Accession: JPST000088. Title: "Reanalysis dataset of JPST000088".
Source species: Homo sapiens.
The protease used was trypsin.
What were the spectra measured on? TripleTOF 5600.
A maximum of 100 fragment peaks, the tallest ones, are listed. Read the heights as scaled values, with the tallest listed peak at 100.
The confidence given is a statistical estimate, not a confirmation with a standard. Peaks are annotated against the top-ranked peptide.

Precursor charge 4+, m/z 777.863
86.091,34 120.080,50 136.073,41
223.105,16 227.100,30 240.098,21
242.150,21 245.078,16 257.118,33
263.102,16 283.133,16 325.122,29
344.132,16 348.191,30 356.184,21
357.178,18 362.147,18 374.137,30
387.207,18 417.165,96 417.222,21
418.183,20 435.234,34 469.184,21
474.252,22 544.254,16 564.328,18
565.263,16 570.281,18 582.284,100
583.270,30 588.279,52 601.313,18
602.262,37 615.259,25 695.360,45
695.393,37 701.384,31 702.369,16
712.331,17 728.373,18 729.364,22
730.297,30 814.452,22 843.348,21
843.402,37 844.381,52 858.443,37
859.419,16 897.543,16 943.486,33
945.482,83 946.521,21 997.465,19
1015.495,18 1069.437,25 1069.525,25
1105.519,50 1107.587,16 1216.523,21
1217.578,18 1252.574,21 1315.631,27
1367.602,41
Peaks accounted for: {"y3 +NSK": 348.191, "y5 +FS": 582.284, "y6 +I": 695.360, "y7 +Y": 858.443, "y8 +S": 945.482, "y9 +C[Carbamidomethyl]": 1105.519, "y10 +F": 1252.574, "y11 +D": 1367.602, "b2 +LQ": 242.150, "b3 +D": 357.178, "b5 +EE": 615.259, "b10": 1216.523, "b11 +V": 1315.631, "y5-NH3": 565.263, "y5-NH3++": 283.133, "y9-H2O++": 544.254, "b4-NH3": 469.184, "internal-PEFVQQ": 729.364, "immonium F": 120.080, "immonium Y": 136.073}
Candidate: LQDEELDPEFVQQVADFC[Carbamidomethyl]SYIFSNSK
Conf.: almost certain, 99%
Chemical formula: C138H202N32O48S
Backbone bonds with an ion: 13 of 25
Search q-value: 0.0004
Neutral mass: 3107.423 Da
Stretches of unproven order: L1-Q2, L6-F10, Q12-A15, F22-S23, N24-K26